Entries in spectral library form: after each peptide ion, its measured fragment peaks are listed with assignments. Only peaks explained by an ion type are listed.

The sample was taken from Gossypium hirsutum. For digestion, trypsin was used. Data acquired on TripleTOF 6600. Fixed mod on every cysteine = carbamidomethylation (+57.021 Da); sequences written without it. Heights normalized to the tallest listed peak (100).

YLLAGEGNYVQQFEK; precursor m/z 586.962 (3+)
136.076[100] = Y immonium / 249.156[23] = a2 / 276.156[10] = y2 / 277.153[59] = b2 / 390.234[18] = b3
471.245[13] = y7(2+) / 534.250[17] = y4-NH3 / 551.279[18] = y4 / 647.329[9] = b6 / 662.324[24] = y5-NH3
679.340[21] = y5 / 704.354[10] = b7 / 778.411[51] = y6 / 818.406[22] = b8 / 941.463[15] = y7
964.426[12] = b9-NH3 / 981.464[12] = b9 / 1080.544[30] = b10 / 1369.630[13] = y12 / 1482.720[32] = y13
Posterior probability: 99%

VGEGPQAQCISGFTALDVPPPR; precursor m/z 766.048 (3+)
120.080[14] = F immonium / 369.224[8] = y3 / 466.276[100] = y4 / 565.341[11] = y5 / 568.262[8] = b6
639.298[9] = b7 / 680.367[52] = y6 / 793.454[12] = y7 / 864.501[14] = y8 / 927.417[7] = b9
965.554[10] = y9 / 997.510[7] = y19-NH3(2+) / 1040.481[18] = b10 / 1184.541[13] = b12 / 1256.661[13] = y12
1414.651[15] = b14-H2O / 1485.669[9] = b15-H2O / 1616.772[8] = b16 / 1713.799[7] = b17-H2O
Posterior probability: 99%

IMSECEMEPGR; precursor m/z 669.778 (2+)
217.138[48] = a2 / 245.130[21] = b2 / 329.196[26] = y3 / 332.166[2] = b3 / 443.200[2] = b4-H2O
458.239[11] = y4 / 461.211[2] = b4 / 589.269[14] = y5 / 718.327[11] = y6 / 750.275[3] = b6
878.344[29] = y7 / 881.312[2] = b7 / 992.366[2] = b8-H2O / 1007.399[10] = y8 / 1010.367[5] = b8
1076.423[2] = y9-H2O / 1094.426[100] = y9 / 1207.453[2] = y10-H2O / 1225.467[26] = y10
Posterior probability: 99%

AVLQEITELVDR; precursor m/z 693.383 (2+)
171.114[15] = b2 / 284.201[22] = b3 / 290.150[9] = y2 / 412.250[12] = b4 / 541.291[13] = b5
631.333[8] = y5 / 654.392[21] = b6 / 714.380[9] = y6-H2O / 732.391[49] = y6 / 828.452[10] = y7-NH3
845.470[30] = y7 / 974.511[70] = y8 / 1084.556[39] = y9-H2O / 1102.563[34] = y9 / 1198.653[18] = y10-NH3
1215.640[100] = y10 / 1385.751[24] = prec
Posterior probability: 99%